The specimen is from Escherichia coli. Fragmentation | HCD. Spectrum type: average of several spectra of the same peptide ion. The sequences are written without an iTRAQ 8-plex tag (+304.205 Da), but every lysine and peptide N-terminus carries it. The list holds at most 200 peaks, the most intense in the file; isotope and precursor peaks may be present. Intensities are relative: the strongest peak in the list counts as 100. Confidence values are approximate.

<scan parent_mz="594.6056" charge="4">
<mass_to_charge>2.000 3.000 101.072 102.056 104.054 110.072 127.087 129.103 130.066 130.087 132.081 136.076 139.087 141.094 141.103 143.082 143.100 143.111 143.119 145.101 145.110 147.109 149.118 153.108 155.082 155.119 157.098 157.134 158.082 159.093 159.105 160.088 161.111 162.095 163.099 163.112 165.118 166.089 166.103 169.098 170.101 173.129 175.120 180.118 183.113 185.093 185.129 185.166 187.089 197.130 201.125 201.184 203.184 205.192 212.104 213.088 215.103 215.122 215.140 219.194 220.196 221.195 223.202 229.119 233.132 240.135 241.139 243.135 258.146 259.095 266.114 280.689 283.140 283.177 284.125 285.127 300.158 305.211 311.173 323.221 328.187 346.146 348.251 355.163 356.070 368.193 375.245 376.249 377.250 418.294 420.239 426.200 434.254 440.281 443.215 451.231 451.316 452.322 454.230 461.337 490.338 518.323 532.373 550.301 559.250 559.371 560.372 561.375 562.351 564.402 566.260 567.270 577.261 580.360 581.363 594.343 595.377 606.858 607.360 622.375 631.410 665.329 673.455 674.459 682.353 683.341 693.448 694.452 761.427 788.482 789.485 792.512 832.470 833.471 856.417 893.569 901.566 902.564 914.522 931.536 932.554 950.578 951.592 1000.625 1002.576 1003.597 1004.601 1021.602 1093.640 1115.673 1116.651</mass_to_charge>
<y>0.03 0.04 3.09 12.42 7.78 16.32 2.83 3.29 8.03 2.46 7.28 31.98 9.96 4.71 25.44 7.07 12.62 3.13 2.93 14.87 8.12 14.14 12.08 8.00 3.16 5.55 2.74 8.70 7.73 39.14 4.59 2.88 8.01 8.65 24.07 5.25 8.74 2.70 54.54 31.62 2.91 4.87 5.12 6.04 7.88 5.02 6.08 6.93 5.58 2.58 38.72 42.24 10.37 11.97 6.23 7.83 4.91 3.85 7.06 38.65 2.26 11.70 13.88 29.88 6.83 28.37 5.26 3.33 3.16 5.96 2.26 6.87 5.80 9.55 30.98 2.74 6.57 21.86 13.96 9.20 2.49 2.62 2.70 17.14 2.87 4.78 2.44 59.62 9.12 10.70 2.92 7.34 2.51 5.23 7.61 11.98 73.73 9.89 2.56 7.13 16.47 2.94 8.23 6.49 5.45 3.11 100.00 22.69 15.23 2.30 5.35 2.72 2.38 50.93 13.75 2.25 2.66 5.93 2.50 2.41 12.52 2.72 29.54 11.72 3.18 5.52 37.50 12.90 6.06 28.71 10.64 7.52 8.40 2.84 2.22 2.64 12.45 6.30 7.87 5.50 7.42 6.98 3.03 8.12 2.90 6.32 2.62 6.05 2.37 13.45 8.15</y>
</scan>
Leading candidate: ALAIN[Deamidated]LVDPAAAGTVIEK
Estimated probability: 0.99
Modifications: deamidation on N5 | Formula: C93[13C]14H183N25[15N]2O32 | From protein: D-galactose/methyl-galactoside binding periplasmic protein MglB (mglB, P0AEE5)
Peak labels: [(102.06, "imm(E)"), (240.14, "int(PAA)"), (241.14, "int(PAA) M+1"), (258.15, "int(GTV)"), (284.13, "int(DPA)"), (285.13, "int(DPA) M+1"), (300.16, "int(AIN[Deamidated])"), (305.21, "intact tag"), (311.17, "int(PAAA)"), (328.19, "int(N[Deamidated]LV)"), (348.25, "a(1)"), (355.16, "int(DPAA)"), (368.19, "int(PAAAG)"), (376.25, "b(1)"), (377.25, "b(1) M+1"), (443.22, "int(N[Deamidated]LVD)"), (451.32, "y(1)"), (452.32, "y(1) M+1"), (461.34, "a(2)"), (532.37, "a(3)"), (560.37, "b(3)"), (561.38, "b(3) M+1"), (562.35, "y(2)-H2O"), (580.36, "y(2)"), (581.36, "y(2) M+1"), (673.46, "b(4)"), (674.46, "b(4) M+1"), (693.45, "y(3)"), (694.45, "y(3) M+1"), (788.48, "b(5)"), (789.49, "b(5) M+1"), (792.51, "y(4)"), (893.57, "y(5)"), (901.57, "b(6)"), (902.56, "b(6) M+1"), (950.58, "y(6)"), (951.59, "y(6) M+1"), (1000.63, "b(7)"), (1003.60, "y(7)-H2O"), (1004.60, "y(7)-H2O M+1"), (1115.67, "b(8)")]